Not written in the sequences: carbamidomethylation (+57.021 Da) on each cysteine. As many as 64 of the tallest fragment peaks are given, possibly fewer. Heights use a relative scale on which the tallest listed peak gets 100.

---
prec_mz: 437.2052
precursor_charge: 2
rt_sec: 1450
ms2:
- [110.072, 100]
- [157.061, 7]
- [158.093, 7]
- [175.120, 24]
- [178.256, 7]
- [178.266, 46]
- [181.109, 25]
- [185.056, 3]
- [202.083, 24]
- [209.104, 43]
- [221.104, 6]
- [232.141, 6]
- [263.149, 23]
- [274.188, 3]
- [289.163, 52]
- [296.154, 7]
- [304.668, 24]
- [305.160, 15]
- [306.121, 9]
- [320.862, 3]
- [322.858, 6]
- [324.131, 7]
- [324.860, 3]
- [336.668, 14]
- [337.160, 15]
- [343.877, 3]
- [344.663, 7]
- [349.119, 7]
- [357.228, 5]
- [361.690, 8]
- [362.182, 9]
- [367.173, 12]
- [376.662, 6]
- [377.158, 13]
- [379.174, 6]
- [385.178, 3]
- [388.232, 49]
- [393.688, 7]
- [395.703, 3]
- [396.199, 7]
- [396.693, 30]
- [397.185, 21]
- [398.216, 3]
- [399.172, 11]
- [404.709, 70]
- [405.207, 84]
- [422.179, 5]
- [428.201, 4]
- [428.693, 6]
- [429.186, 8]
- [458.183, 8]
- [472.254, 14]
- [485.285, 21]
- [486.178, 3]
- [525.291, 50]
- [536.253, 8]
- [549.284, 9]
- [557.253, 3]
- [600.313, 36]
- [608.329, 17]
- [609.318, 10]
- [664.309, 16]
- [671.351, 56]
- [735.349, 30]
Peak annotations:
175.120	y1 +R
232.141	y2 +G
289.163	y3 +G
388.232	y4 +V
525.291	y5 +H
263.149	y5(2+)
336.668	y6(2+) +M(ox)
393.688	y7(2+) +N
202.083	b2 +SN
349.119	b3 +M(ox)
486.178	b4 +H
158.093	y1-NH3
608.329	y6-CH4SO
304.668	y6-CH4SO(2+)
361.690	y7-CH4SO(2+)
385.178	y7-NH3(2+)
185.056	b2-NH3
422.179	b4-CH4SO
458.183	a4
405.207	p-CH4SO(2+)
428.201	p-H2O(2+)
428.693	p-NH3(2+)
110.072	immonium H
Putative peptide: SNM(ox)HVGGR (99%)
Modifications: oxidation on M3
Formula: C33H56N14O12S
Calculated mass: 872.3923 Da
Precursor mass error: +4.1 ppm
Explained intensity: 46%
Backbone bonds with an ion: 7 of 7
Source protein: Glutathione synthetase (gshB, Q2KDE2)
Precursor neutral mass: 872.396 Da
Likely also present: HADQM(ox)VR (2+), giving b2 209.104, y2 274.188, b3 324.131, y4 549.284, y5 664.309, y6 735.349

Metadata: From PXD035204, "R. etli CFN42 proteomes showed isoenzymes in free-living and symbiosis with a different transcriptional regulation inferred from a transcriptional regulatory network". Sample source (organism): Rhizobium etli CFN 42. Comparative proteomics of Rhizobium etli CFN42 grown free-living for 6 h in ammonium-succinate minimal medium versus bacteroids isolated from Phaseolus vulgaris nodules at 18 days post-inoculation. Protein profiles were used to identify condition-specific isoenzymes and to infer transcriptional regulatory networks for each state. Sample details: strain: CFN42; material: bacteroids from root nodules; setting: symbiosis with Phaseolus vulgaris; time: 18 days post-inoculation. Proteolysis was carried out with trypsin. Fragment spectra were generated by HCD and measured on LTQ.